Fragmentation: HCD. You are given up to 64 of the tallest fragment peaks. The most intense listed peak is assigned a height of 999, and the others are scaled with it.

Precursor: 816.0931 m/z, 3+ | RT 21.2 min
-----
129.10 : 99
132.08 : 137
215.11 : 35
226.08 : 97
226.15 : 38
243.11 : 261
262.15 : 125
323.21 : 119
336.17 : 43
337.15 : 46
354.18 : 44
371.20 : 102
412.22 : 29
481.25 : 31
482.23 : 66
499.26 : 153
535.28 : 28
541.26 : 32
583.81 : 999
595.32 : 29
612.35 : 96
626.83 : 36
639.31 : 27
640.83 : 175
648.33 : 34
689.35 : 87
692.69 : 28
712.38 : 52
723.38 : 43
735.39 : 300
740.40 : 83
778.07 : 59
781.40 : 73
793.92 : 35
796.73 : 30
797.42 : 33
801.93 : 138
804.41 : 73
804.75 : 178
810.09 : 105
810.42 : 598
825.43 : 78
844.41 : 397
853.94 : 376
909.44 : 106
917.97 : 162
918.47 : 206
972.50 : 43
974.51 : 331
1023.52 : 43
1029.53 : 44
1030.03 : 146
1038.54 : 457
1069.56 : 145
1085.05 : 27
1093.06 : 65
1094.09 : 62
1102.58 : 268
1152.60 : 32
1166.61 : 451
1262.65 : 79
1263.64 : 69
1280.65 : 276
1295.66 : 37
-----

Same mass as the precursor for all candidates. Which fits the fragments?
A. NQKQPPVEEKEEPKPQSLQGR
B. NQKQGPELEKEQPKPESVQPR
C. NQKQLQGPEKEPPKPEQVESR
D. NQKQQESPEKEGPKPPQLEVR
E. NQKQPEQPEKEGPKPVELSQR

Candidate C. Matched b and y fragment ions: 7 for A, 8 for B, 27 for C, 7 for D and 9 for E.

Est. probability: 99%
Peak assignments: 583.81: y10 2+, 810.42: parent-NH3 3+, 1038.54: y18 2+, 1166.61: y10, 844.41: y7, 853.94: y15 2+, 974.51: y17 2+, 735.39: y19 3+, 1280.65: b11, 1102.58: y19 2+, 243.11: b2, 918.47: y16 2+ M+1, 640.83: b11 2+, 917.97: y16 2+, 499.26: b4, 1030.03: y18-NH3 2+, 1069.56: y9, 801.93: b14 2+, 262.15: y2, 323.21: int. PPK, 909.44: y16-NH3 2+, 810.09: parent-H2O 3+, 371.20: b3, 226.08: b2-NH3, 612.35: b5, 740.40: b6, 1262.65: b11-H2O, 825.43: y14 2+, 1263.64: b11-NH3, 482.23: b4-NH3, 1093.06: b19 2+, 778.07: y20 3+, 712.38: y12 2+, 1029.53: y18-H2O 2+, 354.18: b3-NH3, 972.50: y8, 723.38: b6-NH3, 1023.52: b9, 226.15: int. PK, 1295.66: y11, 215.11: a2, 648.33: y11 2+, 797.42: b7, 481.25: b4-H2O, 595.32: b5-NH3, 412.22: int. GPEK, 535.28: y9 2+, 692.69: y18 3+